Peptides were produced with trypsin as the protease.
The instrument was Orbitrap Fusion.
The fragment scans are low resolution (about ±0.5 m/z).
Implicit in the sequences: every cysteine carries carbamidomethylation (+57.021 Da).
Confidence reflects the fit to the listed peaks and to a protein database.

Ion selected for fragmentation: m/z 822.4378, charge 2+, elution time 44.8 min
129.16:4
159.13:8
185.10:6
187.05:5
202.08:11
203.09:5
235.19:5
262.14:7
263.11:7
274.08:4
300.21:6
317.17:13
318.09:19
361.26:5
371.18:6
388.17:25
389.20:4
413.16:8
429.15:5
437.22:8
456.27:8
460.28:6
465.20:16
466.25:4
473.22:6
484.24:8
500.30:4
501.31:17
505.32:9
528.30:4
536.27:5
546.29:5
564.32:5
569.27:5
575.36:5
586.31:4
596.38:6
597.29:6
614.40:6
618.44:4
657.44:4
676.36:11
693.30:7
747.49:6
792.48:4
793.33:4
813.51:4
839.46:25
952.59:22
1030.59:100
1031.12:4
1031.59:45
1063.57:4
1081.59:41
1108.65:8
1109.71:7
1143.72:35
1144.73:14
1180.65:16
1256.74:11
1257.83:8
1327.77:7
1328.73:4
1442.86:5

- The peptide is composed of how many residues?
  Length: 15 residues.

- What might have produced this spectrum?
  NSDALLPWEITSGLK (prob. 0.99)

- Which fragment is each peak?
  {"y1-H2O": 129.16, "immonium W": 159.13, "b2-NH3": 185.10, "b2": 202.08, "b3 or y3": 317.17, "b4-NH3": 371.18, "b4": 388.17, "b4 M+1": 389.20, "a5": 473.22, "b5-NH3": 484.24, "b5": 501.31, "y5": 505.32, "a6": 586.31, "b6-H2O": 596.38, "b6": 614.40, "y6": 618.44, "b7-H2O": 693.30, "y7": 747.49, "precursor-H2O(2+)": 813.51, "y9": 1030.59, "y10": 1143.72, "y10 M+1": 1144.73, "y11": 1256.74, "y11 M+1": 1257.83, "y13": 1442.86}

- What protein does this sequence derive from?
  Biotin--acetyl-CoA-carboxylase ligase (Nmar_0984, A9A3E8), residues 69 to 83.

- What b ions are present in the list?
  b2, b4, b5 and b6.

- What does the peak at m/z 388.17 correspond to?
  The m/z 388.17 peak is b4, meaning the first 4 residues (NSDA), charge 1+.

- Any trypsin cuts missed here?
  It has none.